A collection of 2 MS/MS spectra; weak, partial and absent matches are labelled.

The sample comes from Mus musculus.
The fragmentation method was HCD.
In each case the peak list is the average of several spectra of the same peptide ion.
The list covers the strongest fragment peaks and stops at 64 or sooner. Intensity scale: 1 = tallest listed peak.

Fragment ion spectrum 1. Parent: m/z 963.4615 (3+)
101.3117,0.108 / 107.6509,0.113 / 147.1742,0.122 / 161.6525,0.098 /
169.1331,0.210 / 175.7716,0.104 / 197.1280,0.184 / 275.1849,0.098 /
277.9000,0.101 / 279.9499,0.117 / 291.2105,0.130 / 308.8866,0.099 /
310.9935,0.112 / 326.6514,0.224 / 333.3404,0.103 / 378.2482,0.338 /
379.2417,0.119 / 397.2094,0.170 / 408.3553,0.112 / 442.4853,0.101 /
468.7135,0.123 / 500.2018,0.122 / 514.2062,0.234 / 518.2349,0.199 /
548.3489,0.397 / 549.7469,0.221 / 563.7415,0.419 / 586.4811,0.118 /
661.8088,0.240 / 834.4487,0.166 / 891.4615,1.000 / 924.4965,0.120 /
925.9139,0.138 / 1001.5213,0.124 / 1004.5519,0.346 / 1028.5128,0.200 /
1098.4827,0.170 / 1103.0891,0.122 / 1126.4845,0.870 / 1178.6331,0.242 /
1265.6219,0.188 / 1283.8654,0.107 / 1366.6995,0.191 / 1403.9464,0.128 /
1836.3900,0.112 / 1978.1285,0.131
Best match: [+144.1021]-RQSS[+79.9663]PSC[+57.0215]VPVAETSSSIGNGDGISK[+144.1021]
Match confidence: 70%
Also possible: [+144.1021]-RQSSPS[+79.9663]C[+57.0215]VPVAETSSSIGNGDGISK[+144.1021], 20%; [+144.1021]-RQS[+79.9663]SPSC[+57.0215]VPVAETSSSIGNGDGISK[+144.1021], 10%
Source protein: Mitogen-activated protein kinase kinase kinase kinase 5 (Map4k5, Q8BPM2)
Protein positions: 431-455
Matched peaks, assuming the first:
169.1331 → int. VP-CO
197.1280 → int. VP
291.2105 → y1
378.2482 → y2
397.2094 → int. PVAE
514.2062 → b7^2
548.3489 → y4
563.7415 → b8^2
661.8088 → b10^2
834.4487 → y7
891.4615 → y8
1004.5519 → y9
1028.5128 → b8-H3PO4
1098.4827 → a8
1126.4845 → b8
1178.6331 → y11
1265.6219 → y12
1366.6995 → y13

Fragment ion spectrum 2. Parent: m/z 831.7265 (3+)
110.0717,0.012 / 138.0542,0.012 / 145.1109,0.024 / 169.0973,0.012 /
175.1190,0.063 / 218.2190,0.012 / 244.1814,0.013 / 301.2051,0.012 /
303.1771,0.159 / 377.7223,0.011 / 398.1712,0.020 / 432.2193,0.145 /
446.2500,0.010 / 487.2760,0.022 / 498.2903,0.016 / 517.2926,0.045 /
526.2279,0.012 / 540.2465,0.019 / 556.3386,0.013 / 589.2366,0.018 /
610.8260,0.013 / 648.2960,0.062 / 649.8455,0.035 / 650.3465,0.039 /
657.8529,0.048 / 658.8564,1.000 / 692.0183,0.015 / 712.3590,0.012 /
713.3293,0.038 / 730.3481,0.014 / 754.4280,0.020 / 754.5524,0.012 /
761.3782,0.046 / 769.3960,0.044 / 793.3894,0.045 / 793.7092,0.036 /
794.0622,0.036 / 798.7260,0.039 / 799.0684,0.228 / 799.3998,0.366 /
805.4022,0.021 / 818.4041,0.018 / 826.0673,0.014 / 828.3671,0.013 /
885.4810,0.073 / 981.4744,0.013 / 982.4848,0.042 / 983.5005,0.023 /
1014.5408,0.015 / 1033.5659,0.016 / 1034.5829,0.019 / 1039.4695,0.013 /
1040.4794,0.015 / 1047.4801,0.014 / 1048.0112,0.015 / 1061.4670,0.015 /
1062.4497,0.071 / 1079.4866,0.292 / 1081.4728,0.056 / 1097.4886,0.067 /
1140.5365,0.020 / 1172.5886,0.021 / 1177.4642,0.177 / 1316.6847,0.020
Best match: [+144.1021]-RQS[+79.9663]SSYEDPWK[+144.1021]ITDEQR
Match confidence: 40%
Also possible: [+144.1021]-RQSSS[+79.9663]YEDPWK[+144.1021]ITDEQR, 30%; [+144.1021]-RQSS[+79.9663]SYEDPWK[+144.1021]ITDEQR, 30%
Source protein: RalBP1-associated Eps domain-containing protein 1 (Reps1, O54916)
Protein positions: 270-286
Matched peaks, assuming the first:
145.1109 → whole tag
175.1190 → y1
301.2051 → b1
303.1771 → y2
432.2193 → y3
498.2903 → b3-H3PO4
517.2926 → y7^2
540.2465 → b8-H3PO4^2
556.3386 → int. PWK[+144.1021]
589.2366 → b8^2
648.2960 → y5
649.8455 → y9-H2O^2
650.3465 → y9-NH3^2
658.8564 → y9^2
761.3782 → y6
799.0684 → precursor-H3PO4^3
799.3998 → precursor-H3PO4^3 iso1
982.4848 → b14-H3PO4^2
1033.5659 → y7
1034.5829 → y7 iso1
1062.4497 → b7
1079.4866 → b8-H3PO4
1177.4642 → b8